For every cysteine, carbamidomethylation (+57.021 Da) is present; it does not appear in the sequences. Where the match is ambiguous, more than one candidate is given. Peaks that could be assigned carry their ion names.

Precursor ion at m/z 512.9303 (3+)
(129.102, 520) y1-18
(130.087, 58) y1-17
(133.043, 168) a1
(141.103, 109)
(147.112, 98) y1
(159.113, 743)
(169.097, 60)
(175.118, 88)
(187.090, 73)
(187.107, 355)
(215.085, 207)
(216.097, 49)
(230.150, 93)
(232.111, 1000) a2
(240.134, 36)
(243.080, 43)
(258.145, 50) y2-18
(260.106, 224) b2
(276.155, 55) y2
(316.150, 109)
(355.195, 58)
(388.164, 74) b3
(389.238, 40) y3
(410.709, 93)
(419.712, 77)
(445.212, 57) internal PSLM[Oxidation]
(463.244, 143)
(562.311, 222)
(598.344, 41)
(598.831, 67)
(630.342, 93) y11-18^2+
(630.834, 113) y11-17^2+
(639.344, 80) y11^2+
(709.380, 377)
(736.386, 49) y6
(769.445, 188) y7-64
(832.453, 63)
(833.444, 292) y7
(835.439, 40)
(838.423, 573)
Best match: CVQSTKPSLM[Oxidation]IQ[Deamidated]K
Match confidence: 98%
Alternative assignments: nothing close
Modified residues: oxidation on M10 and deamidation on Q12 | Chemical formula: C64H113N17O22S2 | Cleavages seen: 7 of 12 | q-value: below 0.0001 | Species: Homo sapiens | Neutral mass: 1535.769 Da

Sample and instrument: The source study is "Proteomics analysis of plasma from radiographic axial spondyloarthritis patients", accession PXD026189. The specimen is from Homo sapiens. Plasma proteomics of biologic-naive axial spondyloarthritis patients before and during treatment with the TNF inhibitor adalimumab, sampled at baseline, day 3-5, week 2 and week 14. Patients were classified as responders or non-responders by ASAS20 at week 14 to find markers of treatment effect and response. Plasma depleted of six abundant proteins (Hu6 affinity cartridge), short SDS-PAGE migration, single band excised, trypsin digestion, label-free LC-MS/MS on Q Exactive HF. Sample details: material: depleted plasma; treatment: adalimumab; clinical group: axial spondyloarthritis, non-responder. Digestion: trypsin. Spectrometer: Q Exactive HF.